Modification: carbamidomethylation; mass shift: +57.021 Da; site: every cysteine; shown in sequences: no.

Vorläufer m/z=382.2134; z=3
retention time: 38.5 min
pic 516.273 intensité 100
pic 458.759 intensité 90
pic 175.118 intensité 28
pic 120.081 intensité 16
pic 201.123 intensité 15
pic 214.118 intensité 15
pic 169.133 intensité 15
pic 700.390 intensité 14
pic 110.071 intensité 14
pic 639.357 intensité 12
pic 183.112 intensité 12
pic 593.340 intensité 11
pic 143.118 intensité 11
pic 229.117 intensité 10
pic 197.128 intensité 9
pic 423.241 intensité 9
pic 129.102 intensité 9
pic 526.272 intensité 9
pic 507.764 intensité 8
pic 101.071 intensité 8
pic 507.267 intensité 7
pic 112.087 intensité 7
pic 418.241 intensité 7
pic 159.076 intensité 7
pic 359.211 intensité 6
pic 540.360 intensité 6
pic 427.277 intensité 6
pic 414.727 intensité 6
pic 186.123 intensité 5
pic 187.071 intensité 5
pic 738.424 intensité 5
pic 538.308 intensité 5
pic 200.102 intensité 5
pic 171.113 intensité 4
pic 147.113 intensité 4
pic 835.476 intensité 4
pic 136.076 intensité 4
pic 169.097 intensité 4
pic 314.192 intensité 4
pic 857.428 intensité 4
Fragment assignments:
y1 +R: 175.118
y5++: 359.211
y6++ +Q: 423.241
y7++ +A: 458.759
y8++ +D: 516.273
b2 +LD: 229.117
y2-NH3: 314.192
y3-NH3: 427.277
y4-NH3: 540.360
y5-NH3: 700.390
y6-NH3++: 414.727
y8-H2O++: 507.267
y8-NH3++: 507.764
a2: 201.123
internal-DA-CO: 159.076
internal-DA: 187.071
internal-AQ: 200.102
imm(Q): 101.071
imm(R-NH3): 112.087
Matches: {"LDAQCLLRR": "99%"}
Modified residues: only the fixed ones
Theoretical neutral mass: 1143.6183 Da
Source protein: Mitochondria-eating protein (SPATA18, Q8TC71)
Taxon: Homo sapiens
Neutral mass: 1143.618 Da

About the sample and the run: Organism: Homo sapiens. Sample conditions: material: ejaculated spermatozoa. Protease for the digest: trypsin. Fragmented by HCD.